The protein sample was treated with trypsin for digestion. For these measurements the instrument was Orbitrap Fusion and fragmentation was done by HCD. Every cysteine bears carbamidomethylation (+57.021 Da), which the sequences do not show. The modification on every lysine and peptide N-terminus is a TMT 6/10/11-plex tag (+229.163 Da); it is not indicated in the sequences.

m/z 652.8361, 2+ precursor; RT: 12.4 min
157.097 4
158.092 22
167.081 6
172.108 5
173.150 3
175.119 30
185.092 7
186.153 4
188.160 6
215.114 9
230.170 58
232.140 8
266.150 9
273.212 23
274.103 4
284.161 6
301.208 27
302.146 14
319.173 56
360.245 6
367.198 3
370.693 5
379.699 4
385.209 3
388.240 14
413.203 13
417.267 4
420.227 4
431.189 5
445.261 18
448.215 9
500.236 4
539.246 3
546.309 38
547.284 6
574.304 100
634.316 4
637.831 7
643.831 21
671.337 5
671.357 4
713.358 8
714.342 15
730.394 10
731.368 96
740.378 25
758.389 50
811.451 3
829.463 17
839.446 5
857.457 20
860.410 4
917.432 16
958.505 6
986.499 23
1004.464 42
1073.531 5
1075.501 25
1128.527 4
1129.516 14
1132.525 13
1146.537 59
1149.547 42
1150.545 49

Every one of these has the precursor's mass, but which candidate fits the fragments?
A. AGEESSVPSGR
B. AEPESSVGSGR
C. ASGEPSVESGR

It is C, ASGEPSVESGR. b and y ions matched to peaks: 7 for A, 7 for B and 19 for C.

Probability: 99%
Ion assignments: 175.119 y1; 232.140 y2; 319.173 y3; 448.215 y4; 547.284 y5; 634.316 y6; 731.368 y7; 860.410 y8; 917.432 y9; 1004.464 y10; 301.208 b1; 388.240 b2; 445.261 b3; 574.304 b4; 671.357 b5; 758.389 b6; 857.457 b7; 986.499 b8; 1073.531 b9; 158.092 y1-NH3; 215.114 y2-NH3; 302.146 y3-NH3; 431.189 y4-NH3; 713.358 y7-H2O; 714.342 y7-NH3; 740.378 b6-H2O; 839.446 b7-H2O; 273.212 a1; 360.245 a2; 417.267 a3; 546.309 a4; 730.394 a6; 829.463 a7; 958.505 a8; 643.831 parent-H2O++; 157.097 int(PS-CO); 167.081 int(PS-H2O); 185.092 int(PS); 266.150 int(PSV-H2O); 274.103 int(SGE); 284.161 int(PSV); 413.203 int(EPSV); 500.236 int(PSVES); 230.170 cleaved tag